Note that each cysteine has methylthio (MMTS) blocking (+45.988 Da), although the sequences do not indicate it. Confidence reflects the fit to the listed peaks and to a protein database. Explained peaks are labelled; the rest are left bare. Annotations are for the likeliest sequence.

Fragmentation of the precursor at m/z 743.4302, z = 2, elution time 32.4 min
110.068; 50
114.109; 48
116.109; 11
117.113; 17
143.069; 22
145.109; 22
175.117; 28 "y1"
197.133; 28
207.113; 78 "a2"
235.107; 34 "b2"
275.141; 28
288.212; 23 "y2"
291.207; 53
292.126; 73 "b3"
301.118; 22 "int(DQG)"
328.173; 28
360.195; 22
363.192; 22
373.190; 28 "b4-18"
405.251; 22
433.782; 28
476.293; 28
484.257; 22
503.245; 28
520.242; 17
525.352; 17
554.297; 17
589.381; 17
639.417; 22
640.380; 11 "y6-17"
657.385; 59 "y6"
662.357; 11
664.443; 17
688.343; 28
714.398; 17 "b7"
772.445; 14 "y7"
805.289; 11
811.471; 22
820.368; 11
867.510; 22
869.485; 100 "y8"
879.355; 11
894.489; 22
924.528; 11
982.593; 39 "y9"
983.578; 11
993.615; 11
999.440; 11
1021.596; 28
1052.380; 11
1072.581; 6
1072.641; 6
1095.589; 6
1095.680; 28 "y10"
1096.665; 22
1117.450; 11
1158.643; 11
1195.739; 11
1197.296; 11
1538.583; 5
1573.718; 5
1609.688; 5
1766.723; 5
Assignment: SFGVLIPDQGIALR
Est. probability: 0.99
Modifications: none | Bonds covered: 9 of 13 | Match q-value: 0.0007 | Taxon: Corchorus olitorius | Precursor neutral mass: 1484.846 Da

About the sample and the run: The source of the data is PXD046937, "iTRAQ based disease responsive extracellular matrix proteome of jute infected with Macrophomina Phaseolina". The sample was sourced from Corchorus olitorius. The protease used was trypsin. Acquisition instrument: TripleTOF 6600.